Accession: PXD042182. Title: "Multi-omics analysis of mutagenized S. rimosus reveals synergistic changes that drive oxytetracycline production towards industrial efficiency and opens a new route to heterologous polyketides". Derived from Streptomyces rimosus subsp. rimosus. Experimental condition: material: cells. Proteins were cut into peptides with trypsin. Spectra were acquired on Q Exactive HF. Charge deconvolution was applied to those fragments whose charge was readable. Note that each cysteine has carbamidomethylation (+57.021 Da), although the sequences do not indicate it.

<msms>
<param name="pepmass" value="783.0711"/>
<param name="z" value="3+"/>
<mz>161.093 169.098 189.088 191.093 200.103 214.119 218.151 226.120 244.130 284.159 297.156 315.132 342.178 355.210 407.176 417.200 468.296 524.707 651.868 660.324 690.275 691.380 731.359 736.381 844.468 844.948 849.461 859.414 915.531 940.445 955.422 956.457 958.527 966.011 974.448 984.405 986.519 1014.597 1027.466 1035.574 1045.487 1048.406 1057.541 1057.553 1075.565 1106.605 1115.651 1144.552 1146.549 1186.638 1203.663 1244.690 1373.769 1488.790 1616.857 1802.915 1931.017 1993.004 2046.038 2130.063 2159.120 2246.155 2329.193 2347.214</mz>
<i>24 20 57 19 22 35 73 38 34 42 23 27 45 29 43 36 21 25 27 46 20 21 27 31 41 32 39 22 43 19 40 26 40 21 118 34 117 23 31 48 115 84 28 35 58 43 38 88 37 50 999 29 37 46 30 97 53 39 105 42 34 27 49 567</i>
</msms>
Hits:
- TSLDKDAQDAVPAGAGRPEIHAK 99%
Modified residues: none
Formula: C99H163N31O35
Share of listed intensity explained: 76%
Bonds covered: 16 of 22
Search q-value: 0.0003
Precursor neutral mass: 2346.191 Da
Annotated peaks: y12 (1203.663), p (2347.214), b9 (974.448), b10 (1045.487), y20 (2046.038), y18 (1802.915), b11 (1144.552), y2 (218.151), b2 (189.088), y19 (1931.017), y12-17 (1186.638), y10 (1035.574), b6 (660.324), y15 (1488.790), y11 (1106.605), b3-18 (284.159), b21 (2130.063), b20 (1993.004), internal PAG (226.120), y14 (1373.769), b4 (417.200), internal DK (244.130), y21 (2159.120), y15-17(2+) (736.381), b10-18 (1027.466), y16 (1616.857), y3 (355.210), y22 (2246.155), b7 (731.359), internal DAQ (315.132), y13(2+) (651.868), a2 (161.093), internal PAGA (297.156), internal AQ (200.103), b8 (859.414), y4 (468.296), y19(2+) (966.011), internal PA (169.098)